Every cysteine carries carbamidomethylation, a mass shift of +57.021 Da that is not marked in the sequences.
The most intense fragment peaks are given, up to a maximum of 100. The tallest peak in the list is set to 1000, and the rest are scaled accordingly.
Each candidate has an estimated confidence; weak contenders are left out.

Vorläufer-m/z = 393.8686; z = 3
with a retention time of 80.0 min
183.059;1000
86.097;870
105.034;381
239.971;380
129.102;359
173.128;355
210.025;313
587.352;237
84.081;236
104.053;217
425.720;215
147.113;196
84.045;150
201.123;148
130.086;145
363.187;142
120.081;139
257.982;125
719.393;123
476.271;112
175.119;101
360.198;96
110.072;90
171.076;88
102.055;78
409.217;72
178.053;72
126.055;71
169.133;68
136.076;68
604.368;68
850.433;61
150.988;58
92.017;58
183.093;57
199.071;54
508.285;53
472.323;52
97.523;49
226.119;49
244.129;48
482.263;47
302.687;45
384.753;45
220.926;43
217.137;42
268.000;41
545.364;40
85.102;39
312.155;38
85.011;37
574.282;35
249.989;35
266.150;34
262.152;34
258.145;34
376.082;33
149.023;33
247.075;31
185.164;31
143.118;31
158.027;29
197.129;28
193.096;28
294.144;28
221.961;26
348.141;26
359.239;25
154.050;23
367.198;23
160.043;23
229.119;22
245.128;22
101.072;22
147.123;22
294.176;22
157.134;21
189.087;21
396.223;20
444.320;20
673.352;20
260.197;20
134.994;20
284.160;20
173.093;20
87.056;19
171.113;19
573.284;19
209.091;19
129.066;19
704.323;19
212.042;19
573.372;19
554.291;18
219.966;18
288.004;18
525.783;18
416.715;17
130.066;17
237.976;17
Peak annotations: 147.11 y1, 363.19 y3, 476.27 y4, 604.37 y5, 302.69 y5(2+), 719.39 y6, 360.20 y6(2+), 850.43 y7, 425.72 y7(2+), 482.26 y8(2+), 525.78 y9(2+), 704.32 b6, 129.10 y1-18, 130.09 y1-17, 258.15 y2-18, 130.07 y2-17(2+), 173.09 y3-18(2+), 294.18 y5-17(2+), 416.72 y7-18(2+), 199.07 b2-18, 312.16 b3-18, 102.06 a1, 189.09 a2, 84.05 imm E-18, 84.08 imm K-17, 86.10 imm L/I, 104.05 imm M
Proposed sequence: ESLMDKISEK
Certainty: confident
Other contenders: none close
PTMs: none
Molecular formula: C49H86N12O19S
Monoisotopic mass: 1178.5853 Da
Precursor error: -1.1 ppm
Explained intensity: 39%
Cleavages seen: 8 of 9
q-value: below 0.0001
Protein match: Reticulon-like protein B1 (RTNLB1, Q9SUR3)
Species: Arabidopsis thaliana
Residues whose order the peaks leave open: S8-E9

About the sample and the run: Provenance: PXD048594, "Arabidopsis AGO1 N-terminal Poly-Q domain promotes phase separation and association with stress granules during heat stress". The sample is from Arabidopsis thaliana. The sample: material: seedlings, GFP immunoprecipitate. Enzyme: trypsin. MS used: Q Exactive Plus.